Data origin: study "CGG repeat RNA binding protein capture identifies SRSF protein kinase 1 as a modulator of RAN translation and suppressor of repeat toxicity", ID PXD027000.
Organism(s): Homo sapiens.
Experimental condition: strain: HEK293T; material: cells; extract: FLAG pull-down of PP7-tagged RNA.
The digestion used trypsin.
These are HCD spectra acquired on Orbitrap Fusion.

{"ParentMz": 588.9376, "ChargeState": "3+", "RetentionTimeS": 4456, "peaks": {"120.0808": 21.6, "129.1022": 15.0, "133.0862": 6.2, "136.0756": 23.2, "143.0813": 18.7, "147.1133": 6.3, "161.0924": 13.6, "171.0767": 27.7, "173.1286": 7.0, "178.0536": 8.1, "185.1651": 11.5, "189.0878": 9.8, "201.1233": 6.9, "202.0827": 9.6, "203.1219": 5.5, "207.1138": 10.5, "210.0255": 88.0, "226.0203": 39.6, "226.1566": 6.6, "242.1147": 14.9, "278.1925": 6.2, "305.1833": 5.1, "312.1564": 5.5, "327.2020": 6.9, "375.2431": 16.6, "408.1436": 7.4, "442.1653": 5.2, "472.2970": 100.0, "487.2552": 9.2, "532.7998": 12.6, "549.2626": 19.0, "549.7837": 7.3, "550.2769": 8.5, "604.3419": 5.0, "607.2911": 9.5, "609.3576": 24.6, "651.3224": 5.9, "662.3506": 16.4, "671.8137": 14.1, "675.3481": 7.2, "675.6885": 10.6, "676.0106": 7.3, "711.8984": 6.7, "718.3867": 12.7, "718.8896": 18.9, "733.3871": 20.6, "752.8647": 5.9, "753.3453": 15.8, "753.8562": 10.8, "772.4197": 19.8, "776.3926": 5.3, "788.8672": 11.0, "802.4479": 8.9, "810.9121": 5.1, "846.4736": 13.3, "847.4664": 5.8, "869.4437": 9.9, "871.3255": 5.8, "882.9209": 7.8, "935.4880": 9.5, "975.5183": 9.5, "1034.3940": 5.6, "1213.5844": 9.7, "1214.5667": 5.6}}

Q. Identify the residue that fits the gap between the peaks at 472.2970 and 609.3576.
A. With a residue mass of 137.0589, histidine (H) matches the gap of 137.0606.

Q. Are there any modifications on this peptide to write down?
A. Yes. Mods: a heavy SILAC label on R14.

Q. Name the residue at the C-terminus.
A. Residue: arginine (R).

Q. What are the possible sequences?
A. STAYEDYYYHPPPR[Label:13C(6)], high

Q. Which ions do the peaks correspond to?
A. 136.0756 imm Y, 161.0924 a2, 171.0767 b2-H2O, 189.0878 b2, 242.1147 b3-H2O, 278.1925 y2, 305.1833 y5(2+), 375.2431 y3, 408.1436 int(YED), 442.1653 int(DYY), 472.2970 y4, 549.7837 y8(2+), 607.2911 y9(2+), 609.3576 y5, 671.8137 y10(2+), 753.3453 y11(2+), 772.4197 y6, 788.8672 y12(2+), 935.4880 y7, 1213.5844 y9

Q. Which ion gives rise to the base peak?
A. Peak at m/z 472.2970, assigned y4: the last 4 residues (PPPR), charge 1+.